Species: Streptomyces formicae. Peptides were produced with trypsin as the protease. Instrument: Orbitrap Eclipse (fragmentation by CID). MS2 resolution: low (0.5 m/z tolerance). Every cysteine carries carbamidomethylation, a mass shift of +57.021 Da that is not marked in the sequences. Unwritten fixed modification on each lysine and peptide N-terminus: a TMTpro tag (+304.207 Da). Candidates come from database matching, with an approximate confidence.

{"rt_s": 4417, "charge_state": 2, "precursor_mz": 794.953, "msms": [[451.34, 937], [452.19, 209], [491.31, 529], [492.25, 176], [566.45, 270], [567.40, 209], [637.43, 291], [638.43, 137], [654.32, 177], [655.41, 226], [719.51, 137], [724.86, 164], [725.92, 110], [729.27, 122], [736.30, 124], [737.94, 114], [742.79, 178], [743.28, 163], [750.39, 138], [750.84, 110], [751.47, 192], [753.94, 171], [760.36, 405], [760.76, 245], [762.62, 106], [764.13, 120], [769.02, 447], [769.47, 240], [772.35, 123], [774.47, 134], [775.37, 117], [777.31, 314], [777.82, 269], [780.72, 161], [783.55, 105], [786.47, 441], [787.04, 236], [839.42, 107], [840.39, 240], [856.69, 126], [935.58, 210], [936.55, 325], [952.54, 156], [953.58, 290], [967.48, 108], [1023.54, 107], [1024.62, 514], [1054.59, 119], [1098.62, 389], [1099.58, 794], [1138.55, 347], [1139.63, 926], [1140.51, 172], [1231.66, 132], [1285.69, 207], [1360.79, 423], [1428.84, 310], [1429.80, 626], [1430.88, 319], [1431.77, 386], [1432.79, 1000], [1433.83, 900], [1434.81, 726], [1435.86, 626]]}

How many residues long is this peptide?
8 residues in total.

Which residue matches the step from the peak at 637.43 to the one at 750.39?
Spacing 112.96 -> leucine or isoleucine (L/I), residue mass 113.08.

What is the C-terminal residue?
The residue is lysine (K).

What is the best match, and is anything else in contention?
WYGQLADK [0.99]

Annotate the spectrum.
y1 (451.34), y1 iso1 (452.19), b1 (491.31), b1 iso1 (492.25), y2 (566.45), y3 (637.43), y3 iso1 (638.43), b2 (654.32), y4 (750.39), b4 (839.42), y6 (935.58), b5 (952.54), b6 (1023.54), y7 (1098.62), b7 (1138.55)